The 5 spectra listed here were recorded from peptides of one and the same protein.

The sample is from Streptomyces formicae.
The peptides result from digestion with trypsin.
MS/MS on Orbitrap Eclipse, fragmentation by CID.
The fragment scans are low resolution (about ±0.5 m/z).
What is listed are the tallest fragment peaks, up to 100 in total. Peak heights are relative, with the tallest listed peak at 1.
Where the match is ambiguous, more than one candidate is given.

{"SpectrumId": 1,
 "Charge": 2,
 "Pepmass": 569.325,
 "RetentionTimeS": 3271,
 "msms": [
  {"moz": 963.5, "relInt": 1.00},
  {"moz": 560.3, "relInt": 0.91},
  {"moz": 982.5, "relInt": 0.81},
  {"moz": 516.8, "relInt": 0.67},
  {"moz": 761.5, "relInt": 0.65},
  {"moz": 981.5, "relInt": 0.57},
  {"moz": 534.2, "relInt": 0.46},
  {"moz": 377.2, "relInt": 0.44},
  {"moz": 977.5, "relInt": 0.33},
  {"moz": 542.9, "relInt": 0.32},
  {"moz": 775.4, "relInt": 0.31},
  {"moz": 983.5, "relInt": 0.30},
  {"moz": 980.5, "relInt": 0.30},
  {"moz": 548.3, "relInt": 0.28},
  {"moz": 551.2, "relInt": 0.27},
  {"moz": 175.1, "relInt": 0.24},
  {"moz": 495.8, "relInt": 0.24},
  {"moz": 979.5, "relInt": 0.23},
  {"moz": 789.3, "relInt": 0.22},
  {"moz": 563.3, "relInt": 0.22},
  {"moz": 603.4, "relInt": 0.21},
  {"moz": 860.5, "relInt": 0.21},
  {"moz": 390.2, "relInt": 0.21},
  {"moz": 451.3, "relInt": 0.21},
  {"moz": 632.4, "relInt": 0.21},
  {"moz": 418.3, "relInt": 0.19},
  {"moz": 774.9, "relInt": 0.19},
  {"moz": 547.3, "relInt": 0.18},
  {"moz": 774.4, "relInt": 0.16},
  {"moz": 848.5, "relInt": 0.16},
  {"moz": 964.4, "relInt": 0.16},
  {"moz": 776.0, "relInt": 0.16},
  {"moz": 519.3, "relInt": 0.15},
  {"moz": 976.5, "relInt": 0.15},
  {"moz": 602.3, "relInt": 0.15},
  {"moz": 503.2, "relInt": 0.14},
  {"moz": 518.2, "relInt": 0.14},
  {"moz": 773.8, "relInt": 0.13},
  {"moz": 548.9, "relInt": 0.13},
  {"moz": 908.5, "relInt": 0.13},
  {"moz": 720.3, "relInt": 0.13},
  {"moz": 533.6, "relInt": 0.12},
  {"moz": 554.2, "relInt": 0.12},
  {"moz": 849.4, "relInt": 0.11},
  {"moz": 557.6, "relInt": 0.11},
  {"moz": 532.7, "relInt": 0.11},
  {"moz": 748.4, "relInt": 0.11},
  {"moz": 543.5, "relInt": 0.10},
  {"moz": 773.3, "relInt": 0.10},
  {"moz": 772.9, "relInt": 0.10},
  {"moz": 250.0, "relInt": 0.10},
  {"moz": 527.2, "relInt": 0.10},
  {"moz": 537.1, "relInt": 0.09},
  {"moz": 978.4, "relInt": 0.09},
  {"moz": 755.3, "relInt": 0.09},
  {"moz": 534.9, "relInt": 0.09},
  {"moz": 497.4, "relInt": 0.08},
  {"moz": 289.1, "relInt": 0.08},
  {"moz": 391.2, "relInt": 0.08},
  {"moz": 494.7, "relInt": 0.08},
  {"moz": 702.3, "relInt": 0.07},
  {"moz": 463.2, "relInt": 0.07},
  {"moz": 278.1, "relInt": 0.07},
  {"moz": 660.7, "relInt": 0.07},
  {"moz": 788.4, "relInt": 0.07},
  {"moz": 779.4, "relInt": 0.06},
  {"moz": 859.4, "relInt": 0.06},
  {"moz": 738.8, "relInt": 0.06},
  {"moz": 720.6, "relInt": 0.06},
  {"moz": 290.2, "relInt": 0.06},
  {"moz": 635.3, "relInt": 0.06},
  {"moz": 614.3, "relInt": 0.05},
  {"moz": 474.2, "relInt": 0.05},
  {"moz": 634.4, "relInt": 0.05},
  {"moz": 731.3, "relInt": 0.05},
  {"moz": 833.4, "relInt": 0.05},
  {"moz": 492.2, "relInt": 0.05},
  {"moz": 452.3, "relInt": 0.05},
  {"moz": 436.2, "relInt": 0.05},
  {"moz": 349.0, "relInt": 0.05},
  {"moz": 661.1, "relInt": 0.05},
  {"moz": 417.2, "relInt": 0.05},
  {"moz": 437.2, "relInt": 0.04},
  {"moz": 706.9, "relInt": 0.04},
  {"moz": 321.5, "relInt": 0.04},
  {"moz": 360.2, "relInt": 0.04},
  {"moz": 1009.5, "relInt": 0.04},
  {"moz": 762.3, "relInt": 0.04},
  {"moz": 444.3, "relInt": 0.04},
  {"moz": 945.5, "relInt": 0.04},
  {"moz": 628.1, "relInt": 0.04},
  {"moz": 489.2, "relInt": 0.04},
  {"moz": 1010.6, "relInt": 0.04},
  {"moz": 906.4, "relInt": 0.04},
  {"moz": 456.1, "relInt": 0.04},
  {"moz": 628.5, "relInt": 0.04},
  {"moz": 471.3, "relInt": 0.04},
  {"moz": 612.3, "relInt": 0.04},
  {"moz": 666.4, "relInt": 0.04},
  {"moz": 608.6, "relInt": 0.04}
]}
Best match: (tmtpro)-LTIESDR, very high, 99%
Interpreted peaks: 175.1 is y1 | 377.2 is y3 | 720.3 is y6 | 418.3 is b1 | 519.3 is b2 | 632.4 is b3 | 761.5 is b4 | 848.5 is b5 | 963.5 is b6 | 360.2 is y3-NH3 | 489.2 is y4-NH3 | 702.3 is y6-H2O | 614.3 is b3-H2O | 945.5 is b6-H2O | 390.2 is a1 | 560.3 is prec-H2O^2 | 849.4 is b5 13C | 964.4 is b6 13C

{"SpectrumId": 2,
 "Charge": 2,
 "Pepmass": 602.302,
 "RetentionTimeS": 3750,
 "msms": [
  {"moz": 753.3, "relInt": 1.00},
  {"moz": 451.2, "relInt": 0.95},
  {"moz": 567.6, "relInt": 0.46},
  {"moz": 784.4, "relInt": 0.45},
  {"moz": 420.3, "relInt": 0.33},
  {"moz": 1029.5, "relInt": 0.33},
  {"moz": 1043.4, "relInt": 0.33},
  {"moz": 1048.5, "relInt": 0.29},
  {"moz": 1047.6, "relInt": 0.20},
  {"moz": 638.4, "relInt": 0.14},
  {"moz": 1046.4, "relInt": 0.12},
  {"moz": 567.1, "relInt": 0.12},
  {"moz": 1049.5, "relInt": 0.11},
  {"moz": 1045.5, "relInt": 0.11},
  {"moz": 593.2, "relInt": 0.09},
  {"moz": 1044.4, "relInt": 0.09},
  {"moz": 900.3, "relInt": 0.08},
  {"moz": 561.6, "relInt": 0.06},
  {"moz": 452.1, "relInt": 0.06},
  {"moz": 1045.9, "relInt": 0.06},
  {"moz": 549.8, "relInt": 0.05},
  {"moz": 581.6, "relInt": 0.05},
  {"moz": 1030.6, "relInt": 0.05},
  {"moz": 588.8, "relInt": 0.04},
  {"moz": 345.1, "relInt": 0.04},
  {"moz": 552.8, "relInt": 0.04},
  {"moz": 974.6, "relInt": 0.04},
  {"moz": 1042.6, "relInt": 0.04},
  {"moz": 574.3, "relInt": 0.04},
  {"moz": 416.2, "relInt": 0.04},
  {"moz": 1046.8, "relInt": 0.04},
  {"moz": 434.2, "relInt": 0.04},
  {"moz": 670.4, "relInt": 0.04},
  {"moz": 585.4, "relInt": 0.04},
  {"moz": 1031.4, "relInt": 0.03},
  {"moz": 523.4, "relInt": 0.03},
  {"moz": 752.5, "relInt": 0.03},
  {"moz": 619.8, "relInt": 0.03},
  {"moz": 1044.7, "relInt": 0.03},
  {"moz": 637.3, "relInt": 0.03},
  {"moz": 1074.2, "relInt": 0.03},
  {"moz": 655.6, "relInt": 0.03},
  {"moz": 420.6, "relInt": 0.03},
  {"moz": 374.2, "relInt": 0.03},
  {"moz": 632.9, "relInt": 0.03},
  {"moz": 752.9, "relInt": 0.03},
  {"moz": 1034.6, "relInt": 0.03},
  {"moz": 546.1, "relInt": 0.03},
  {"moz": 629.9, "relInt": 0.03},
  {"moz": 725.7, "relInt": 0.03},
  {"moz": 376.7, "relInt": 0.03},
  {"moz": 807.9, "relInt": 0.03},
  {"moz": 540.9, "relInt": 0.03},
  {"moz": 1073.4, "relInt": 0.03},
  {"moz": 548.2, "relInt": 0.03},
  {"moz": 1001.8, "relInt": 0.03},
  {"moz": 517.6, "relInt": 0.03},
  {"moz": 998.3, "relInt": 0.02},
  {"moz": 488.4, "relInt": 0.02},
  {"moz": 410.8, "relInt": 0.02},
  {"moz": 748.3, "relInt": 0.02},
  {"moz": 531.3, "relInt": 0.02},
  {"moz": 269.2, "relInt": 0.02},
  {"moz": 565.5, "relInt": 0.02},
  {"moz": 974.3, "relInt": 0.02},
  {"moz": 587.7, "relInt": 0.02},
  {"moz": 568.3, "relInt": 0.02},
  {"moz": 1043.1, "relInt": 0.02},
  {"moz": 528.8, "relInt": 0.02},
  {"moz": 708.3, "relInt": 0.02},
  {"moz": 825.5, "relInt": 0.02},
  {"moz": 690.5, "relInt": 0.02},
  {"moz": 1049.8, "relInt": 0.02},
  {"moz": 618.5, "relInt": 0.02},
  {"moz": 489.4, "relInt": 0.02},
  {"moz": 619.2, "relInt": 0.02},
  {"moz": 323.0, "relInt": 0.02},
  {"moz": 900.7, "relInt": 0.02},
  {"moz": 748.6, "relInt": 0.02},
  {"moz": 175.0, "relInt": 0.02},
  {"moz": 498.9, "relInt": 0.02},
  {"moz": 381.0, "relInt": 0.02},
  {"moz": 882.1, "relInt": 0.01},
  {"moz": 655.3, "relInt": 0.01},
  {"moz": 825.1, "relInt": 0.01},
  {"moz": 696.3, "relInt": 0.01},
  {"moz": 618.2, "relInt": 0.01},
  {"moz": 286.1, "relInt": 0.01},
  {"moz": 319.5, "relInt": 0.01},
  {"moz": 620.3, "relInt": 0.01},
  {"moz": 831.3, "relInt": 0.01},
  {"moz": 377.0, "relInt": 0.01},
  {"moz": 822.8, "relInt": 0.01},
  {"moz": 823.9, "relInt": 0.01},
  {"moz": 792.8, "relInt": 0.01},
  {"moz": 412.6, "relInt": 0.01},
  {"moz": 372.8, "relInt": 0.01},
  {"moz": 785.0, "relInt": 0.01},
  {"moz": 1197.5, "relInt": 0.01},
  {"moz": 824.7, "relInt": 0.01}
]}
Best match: (tmtpro)-DFADFER, very high, 99%
Interpreted peaks: 451.2 is y3 | 637.3 is y5 | 784.4 is y6 | 420.3 is b1 | 638.4 is b3 | 753.3 is b4 | 1029.5 is b6 | 434.2 is y3-NH3 | 548.2 is y4-H2O | 593.2 is prec-H2O^2 | 452.1 is y3 13C | 1030.6 is b6 13C

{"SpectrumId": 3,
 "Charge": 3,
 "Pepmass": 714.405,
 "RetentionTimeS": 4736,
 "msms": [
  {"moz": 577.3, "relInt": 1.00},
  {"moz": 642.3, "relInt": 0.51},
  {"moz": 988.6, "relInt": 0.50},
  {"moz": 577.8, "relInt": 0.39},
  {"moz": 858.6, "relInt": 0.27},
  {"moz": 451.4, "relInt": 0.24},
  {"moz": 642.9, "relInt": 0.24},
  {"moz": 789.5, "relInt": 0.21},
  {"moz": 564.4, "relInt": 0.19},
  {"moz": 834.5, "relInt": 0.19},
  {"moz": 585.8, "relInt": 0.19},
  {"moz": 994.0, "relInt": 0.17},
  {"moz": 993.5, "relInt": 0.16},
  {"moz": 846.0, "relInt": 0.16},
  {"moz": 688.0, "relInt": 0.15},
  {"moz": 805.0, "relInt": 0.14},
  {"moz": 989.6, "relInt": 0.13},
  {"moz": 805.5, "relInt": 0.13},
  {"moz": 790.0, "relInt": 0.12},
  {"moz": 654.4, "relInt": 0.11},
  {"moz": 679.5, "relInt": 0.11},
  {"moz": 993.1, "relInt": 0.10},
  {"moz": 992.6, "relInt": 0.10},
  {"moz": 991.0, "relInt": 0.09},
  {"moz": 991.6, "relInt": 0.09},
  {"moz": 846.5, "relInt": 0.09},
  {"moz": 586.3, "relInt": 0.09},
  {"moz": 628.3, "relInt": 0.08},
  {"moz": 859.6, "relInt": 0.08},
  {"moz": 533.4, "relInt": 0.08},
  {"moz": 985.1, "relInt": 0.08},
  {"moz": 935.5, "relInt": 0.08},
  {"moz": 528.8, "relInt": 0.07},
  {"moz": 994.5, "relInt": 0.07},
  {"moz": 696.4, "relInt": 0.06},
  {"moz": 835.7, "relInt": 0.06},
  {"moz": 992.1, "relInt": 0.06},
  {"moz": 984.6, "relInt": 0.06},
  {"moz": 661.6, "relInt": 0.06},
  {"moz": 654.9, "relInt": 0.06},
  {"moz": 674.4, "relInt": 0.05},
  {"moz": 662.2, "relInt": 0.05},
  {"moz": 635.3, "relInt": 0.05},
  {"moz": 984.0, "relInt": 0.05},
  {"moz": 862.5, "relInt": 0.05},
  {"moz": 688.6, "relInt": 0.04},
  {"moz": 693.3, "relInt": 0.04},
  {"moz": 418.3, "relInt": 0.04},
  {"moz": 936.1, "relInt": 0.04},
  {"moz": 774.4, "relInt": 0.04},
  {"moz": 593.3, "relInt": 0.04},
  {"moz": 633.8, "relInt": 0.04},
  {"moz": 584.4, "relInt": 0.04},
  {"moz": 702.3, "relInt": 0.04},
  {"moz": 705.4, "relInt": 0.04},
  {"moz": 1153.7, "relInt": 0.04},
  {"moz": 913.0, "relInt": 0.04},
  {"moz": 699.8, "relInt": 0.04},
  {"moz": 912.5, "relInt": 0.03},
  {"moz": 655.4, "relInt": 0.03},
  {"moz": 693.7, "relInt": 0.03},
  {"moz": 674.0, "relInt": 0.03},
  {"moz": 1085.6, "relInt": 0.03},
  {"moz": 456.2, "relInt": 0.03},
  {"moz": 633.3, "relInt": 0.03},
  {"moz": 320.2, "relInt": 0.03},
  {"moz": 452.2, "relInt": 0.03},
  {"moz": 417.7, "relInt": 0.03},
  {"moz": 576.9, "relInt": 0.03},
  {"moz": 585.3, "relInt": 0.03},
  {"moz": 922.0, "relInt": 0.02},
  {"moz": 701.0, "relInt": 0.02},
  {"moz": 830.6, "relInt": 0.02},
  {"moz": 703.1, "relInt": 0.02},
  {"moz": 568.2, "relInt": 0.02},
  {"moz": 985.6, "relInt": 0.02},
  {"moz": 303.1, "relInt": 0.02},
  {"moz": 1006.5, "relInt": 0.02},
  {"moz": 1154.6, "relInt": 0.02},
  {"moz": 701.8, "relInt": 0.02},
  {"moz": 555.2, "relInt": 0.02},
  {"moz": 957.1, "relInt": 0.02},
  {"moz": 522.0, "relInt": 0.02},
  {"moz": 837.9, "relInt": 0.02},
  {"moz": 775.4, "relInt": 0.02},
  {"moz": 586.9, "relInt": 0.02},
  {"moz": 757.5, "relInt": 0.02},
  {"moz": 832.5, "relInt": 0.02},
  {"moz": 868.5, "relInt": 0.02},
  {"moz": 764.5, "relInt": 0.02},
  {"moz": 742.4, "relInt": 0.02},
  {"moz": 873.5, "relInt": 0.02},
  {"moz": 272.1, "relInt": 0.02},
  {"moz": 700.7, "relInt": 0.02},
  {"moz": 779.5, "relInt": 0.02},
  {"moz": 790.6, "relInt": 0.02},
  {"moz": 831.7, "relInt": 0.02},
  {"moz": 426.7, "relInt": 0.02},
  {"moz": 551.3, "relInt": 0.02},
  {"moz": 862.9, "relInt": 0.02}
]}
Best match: (tmtpro)-LDALGVDYRPPTGPLPR, very high, 99%
Interpreted peaks: 834.5 is y8 | 1153.7 is y10 | 577.3 is y10^2 | 805.0 is y15^2 | 862.5 is y16^2 | 418.3 is b1 | 533.4 is b2 | 774.4 is b5 | 873.5 is b6 | 988.6 is b7 | 654.4 is b9^2 | 586.3 is b3-H2O | 775.4 is b5 13C | 835.7 is y8 13C | 989.6 is b7 13C | 1154.6 is y10 13C

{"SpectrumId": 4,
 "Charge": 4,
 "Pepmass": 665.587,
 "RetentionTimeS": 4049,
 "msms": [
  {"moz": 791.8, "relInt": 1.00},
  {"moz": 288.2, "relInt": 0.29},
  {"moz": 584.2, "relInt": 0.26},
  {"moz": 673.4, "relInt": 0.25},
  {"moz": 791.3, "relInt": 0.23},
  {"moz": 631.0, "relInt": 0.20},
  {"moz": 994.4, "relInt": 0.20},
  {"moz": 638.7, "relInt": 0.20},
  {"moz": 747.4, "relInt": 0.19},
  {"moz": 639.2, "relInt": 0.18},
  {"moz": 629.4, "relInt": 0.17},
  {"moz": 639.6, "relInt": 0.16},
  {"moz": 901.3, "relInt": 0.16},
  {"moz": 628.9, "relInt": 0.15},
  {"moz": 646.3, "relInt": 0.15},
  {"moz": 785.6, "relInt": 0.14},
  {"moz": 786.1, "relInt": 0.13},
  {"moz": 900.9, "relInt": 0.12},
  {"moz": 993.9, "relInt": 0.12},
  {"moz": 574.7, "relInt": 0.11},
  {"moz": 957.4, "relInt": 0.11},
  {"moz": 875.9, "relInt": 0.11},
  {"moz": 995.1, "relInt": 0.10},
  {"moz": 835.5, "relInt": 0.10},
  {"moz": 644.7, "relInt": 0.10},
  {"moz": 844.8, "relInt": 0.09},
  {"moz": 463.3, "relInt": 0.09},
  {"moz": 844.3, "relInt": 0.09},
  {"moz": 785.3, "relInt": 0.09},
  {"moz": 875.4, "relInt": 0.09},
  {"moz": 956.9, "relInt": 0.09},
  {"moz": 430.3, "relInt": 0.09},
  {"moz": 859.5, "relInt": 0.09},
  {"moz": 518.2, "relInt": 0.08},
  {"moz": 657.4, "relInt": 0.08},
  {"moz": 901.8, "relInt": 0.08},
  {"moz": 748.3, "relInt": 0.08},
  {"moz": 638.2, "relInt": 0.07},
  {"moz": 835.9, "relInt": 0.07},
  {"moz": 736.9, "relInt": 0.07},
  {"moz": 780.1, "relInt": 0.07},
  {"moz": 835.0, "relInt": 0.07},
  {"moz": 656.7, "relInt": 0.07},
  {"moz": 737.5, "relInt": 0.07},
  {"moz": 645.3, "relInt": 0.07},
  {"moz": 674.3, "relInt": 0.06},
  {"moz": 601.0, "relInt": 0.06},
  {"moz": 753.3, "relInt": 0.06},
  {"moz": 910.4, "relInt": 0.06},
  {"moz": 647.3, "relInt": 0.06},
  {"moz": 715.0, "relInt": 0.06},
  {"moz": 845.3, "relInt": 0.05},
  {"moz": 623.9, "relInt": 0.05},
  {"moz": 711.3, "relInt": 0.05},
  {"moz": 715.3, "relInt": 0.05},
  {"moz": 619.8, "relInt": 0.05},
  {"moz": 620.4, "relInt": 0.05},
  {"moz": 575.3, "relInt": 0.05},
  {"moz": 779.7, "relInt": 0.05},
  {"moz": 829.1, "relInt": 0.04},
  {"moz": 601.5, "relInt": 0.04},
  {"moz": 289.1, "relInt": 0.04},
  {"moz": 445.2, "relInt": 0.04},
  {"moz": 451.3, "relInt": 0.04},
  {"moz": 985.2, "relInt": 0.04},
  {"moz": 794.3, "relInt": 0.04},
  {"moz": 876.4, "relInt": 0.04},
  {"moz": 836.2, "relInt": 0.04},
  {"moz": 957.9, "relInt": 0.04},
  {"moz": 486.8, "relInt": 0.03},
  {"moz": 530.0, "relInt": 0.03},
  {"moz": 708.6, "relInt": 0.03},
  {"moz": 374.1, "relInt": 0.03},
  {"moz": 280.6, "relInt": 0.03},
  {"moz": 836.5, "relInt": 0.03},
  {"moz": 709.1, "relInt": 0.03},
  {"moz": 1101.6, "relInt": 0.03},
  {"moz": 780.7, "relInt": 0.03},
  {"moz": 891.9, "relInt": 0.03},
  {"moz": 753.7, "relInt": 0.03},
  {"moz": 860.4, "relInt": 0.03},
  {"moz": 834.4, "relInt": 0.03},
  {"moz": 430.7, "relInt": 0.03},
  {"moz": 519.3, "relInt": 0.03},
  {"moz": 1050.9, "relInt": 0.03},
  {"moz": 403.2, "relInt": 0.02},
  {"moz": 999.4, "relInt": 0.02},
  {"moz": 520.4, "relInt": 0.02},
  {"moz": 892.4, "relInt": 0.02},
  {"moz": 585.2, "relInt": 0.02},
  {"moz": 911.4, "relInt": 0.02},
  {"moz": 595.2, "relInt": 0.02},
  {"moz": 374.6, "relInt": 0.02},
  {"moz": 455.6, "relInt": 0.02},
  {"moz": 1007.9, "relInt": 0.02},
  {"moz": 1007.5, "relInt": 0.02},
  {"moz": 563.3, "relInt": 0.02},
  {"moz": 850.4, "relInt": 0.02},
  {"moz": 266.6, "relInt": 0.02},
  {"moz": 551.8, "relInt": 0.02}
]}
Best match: (tmtpro)-ASPLWLEHPHGGYYTQDDIR, very high, 99%
Interpreted peaks: 288.2 is y2 | 403.2 is y3 | 518.2 is y4 | 646.3 is y5 | 747.4 is y6 | 910.4 is y7 | 711.3 is y12^2 | 844.8 is y14^2 | 901.3 is y15^2 | 994.4 is y16^2 | 463.3 is b2 | 673.4 is b4 | 859.5 is b5 | 1101.6 is b7 | 736.9 is b10^2 | 875.9 is b13^2 | 584.2 is b13^3 | 957.4 is b14^2 | 638.7 is b14^3 | 791.8 is b18^3 | 519.3 is y4 13C | 647.3 is y5 13C | 674.3 is b4 13C | 748.3 is y6 13C | 860.4 is b5 13C | 911.4 is y7 13C

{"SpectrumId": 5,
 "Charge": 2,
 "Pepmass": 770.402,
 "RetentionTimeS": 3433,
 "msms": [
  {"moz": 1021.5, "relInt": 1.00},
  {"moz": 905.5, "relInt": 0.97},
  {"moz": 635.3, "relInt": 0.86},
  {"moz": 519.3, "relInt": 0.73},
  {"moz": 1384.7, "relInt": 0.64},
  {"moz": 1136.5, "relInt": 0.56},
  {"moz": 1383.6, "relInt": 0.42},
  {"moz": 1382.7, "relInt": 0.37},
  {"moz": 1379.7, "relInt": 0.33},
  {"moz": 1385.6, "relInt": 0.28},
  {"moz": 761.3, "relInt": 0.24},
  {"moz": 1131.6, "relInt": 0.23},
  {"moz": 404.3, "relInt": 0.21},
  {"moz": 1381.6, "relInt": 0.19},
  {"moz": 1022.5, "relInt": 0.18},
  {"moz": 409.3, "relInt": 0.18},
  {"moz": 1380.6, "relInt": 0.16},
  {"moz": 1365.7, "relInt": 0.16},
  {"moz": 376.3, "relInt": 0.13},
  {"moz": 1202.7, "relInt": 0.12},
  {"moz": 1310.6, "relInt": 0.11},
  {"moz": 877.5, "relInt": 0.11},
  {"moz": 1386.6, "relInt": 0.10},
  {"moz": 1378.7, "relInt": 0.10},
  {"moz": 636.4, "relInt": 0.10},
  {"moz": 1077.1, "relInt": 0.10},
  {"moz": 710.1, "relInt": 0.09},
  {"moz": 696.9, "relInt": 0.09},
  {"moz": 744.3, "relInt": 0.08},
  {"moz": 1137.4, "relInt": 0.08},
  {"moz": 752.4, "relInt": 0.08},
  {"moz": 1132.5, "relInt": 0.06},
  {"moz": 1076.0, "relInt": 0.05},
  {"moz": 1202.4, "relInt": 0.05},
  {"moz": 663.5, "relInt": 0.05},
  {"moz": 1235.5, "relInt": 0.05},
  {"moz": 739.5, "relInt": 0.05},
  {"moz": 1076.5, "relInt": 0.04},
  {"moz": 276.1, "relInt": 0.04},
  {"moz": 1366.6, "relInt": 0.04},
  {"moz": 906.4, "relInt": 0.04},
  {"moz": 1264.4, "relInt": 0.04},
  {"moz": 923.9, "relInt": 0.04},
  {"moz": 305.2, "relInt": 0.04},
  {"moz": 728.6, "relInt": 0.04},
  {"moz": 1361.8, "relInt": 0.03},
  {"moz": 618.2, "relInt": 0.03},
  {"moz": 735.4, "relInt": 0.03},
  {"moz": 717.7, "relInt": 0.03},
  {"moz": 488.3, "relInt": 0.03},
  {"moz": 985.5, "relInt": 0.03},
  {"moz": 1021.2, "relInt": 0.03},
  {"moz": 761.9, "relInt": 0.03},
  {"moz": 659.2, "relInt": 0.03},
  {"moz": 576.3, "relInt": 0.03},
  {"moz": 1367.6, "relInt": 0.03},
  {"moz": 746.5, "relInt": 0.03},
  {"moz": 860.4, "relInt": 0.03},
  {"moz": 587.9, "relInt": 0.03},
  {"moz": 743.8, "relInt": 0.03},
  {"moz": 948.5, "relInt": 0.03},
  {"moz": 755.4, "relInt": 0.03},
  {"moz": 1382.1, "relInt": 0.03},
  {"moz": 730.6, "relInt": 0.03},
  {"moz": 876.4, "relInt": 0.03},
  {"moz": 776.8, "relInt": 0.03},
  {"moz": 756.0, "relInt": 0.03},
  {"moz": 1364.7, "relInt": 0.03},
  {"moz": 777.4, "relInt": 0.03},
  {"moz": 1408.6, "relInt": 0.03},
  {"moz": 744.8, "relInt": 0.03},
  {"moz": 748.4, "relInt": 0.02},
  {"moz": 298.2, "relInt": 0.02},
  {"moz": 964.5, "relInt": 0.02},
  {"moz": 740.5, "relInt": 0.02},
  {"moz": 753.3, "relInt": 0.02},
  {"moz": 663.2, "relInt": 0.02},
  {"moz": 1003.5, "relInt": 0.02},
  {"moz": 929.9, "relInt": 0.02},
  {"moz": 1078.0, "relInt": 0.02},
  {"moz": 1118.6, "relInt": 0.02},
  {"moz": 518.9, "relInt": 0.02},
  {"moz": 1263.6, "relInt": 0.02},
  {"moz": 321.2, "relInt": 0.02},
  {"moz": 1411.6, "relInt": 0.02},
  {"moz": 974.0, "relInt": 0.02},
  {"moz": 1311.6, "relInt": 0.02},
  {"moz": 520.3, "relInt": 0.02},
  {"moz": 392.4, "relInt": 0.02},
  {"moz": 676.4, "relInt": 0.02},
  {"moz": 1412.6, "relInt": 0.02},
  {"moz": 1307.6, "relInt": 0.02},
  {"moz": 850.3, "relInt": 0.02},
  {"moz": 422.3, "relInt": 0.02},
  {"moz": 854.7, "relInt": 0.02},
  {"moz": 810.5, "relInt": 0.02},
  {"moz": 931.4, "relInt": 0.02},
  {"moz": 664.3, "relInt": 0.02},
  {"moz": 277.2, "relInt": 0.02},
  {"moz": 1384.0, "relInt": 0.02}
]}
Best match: (tmtpro)-VDGSLEPEAYR, very high, 99%
Interpreted peaks: 409.3 is y3 | 635.3 is y5 | 877.5 is y7 | 964.5 is y8 | 1021.5 is y9 | 1136.5 is y10 | 404.3 is b1 | 519.3 is b2 | 576.3 is b3 | 905.5 is b6 | 1131.6 is b8 | 1202.7 is b9 | 1365.7 is b10 | 321.2 is y2-NH3 | 746.5 is y6-H2O | 860.4 is y7-NH3 | 1003.5 is y9-H2O | 1118.6 is y10-H2O | 376.3 is a1 | 761.3 is prec-H2O^2 | 636.4 is y5 13C | 906.4 is b6 13C | 1022.5 is y9 13C | 1132.5 is b8 13C | 1137.4 is y10 13C | 1366.6 is b10 13C

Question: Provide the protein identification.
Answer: beta-N-acetylhexosaminidase (KY5_3101c, A0A291Q8U4).

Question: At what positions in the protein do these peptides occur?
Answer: VDGSLEPEAYR (69-79), LTIESDR (80-86), ASPLWLEHPHGGYYTQDDIR (207-226), DFADFER (492-498), LDALGVDYRPPTGPLPR (507-523).

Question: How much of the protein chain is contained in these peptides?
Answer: 11%, that is 62 of 541 residues.